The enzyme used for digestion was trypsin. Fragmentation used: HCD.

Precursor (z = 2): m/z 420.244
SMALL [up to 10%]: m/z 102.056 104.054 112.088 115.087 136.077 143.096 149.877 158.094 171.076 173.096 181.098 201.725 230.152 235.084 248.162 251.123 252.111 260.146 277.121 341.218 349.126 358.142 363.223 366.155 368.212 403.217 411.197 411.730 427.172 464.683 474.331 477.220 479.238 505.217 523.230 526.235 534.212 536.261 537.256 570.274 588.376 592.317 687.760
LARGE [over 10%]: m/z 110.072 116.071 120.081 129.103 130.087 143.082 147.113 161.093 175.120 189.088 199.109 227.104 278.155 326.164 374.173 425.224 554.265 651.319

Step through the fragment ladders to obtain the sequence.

The precursor, m/z 420.244 with charge state 2+, has neutral mass 838.473 Da.

y series, read from the C-terminus, beginning at water plus a proton (19.018):
y1 147.113: +128.095 = K
y2 248.162: +101.049 = T
y4 474.331: +226.169 = a gap consistent with L/I + L/I
y5 588.376: +114.045 = N
From the final y ion to the whole peptide (MH+): 251.10 = possibly H + N

b series, N-terminal residue first, counted from a proton (1.007):
b2 252.111: +251.104 = possibly H + N
b3 366.155: +114.044 = N
b4 479.238: +113.083 = L/I
Going from the last b ion to the whole peptide (MH+ minus water): 342.23 = a gap of unknown composition

The complement of y 248.162 lies 113.09 from b 479.238: L/I

These singly charged ions give only part of the sequence: [251.104]NLLTK. I and L are not distinguished.

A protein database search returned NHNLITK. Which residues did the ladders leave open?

The gap of 251.104 is NH, calculated 251.102.
Peptide mass: 838.466 Da (calculated).

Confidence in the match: very high
Marked peaks:
imm H: 110.07
y1-H2O: 129.10
y1-NH3: 130.09
y1: 147.11
y2-H2O: 230.15
b2-NH3: 235.08
y2: 248.16
b2: 252.11
b3-NH3: 349.13
y6++: 363.22
b3: 366.16
parent-NH3++: 411.73
y4: 474.33
b4: 479.24
y5: 588.38